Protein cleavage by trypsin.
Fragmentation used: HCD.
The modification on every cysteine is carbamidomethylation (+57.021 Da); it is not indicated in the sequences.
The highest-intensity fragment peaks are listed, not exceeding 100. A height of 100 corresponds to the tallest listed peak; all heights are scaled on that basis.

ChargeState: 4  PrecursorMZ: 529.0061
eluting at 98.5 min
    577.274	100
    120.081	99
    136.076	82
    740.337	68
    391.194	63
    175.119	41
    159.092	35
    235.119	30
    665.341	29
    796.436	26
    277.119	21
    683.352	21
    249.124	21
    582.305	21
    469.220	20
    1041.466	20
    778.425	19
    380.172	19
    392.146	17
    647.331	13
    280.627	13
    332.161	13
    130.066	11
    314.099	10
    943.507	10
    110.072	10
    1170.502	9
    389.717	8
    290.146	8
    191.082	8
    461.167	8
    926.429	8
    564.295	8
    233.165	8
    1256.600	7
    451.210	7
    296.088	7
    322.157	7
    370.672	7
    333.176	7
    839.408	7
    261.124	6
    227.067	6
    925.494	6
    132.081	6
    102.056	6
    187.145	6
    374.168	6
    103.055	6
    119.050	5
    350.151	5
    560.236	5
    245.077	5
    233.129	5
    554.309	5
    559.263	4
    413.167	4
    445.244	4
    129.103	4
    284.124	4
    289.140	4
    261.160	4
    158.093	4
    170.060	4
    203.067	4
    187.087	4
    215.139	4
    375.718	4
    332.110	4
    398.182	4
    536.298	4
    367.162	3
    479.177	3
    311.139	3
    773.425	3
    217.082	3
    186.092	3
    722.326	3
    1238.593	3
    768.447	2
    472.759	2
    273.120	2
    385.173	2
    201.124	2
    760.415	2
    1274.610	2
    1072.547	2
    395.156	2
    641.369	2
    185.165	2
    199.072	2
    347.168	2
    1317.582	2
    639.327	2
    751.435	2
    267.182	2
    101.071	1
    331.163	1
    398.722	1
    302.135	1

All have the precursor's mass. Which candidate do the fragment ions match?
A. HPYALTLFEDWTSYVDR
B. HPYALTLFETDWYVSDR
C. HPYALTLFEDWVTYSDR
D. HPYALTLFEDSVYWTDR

D, which is HPYALTLFEDSVYWTDR. In terms of matched b and y ions, the counts are 15 for A, 14 for B, 15 for C and 21 for D.

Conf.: 0.99
Peak annotations: 102.06 imm. E | 110.07 imm. H | 120.08 imm. F | 136.08 imm. Y | 158.09 y1-NH3 | 159.09 imm. W | 175.12 y1 | 187.15 int(LT-CO) | 199.07 int(TD-H2O) | 203.07 int(DS) | 215.14 int(LT) | 217.08 int(TD) | 227.07 int(ED-H2O) | 233.13 int(PY-CO) | 233.17 int(LF-CO) | 235.12 b2 | 245.08 int(ED) | 249.12 int(FE-CO) | 261.12 int(PY) | 261.16 int(LF) | 273.12 y2-NH3 | 277.12 int(FE) | 280.63 y4-NH3^2 | 284.12 int(DSV-H2O) | 289.14 y4^2 | 290.15 y2 | 302.14 int(DSV) | 314.10 int(EDS-H2O) | 322.16 int(YW-CO) | 332.11 int(EDS) | 332.16 int(PYA) | 333.18 b6-H2O^2 | 350.15 int(YW) | 370.67 y5^2 | 374.17 y3-NH3 | 380.17 b3-H2O | 389.72 b7-H2O^2 | 391.19 y3 | 392.15 int(FED) | 398.18 b3 | 398.72 b7^2 | 445.24 int(PYAL) | 451.21 b4-H2O | 469.22 b4 | 479.18 int(FEDS) | 554.31 a5 | 559.26 y4-H2O | 564.30 b5-H2O | 577.27 y4 | 582.31 b5 | 665.34 b6-H2O | 683.35 b6 | 722.33 y5-H2O | 740.34 y5 | 768.45 a7 | 778.43 b7-H2O | 796.44 b7 | 839.41 y6 | 925.49 b8-H2O | 943.51 b8 | 1041.47 y8 | 1072.55 b9 | 1170.50 y9 | 1256.60 b11-H2O | 1274.61 b11 | 1317.58 y10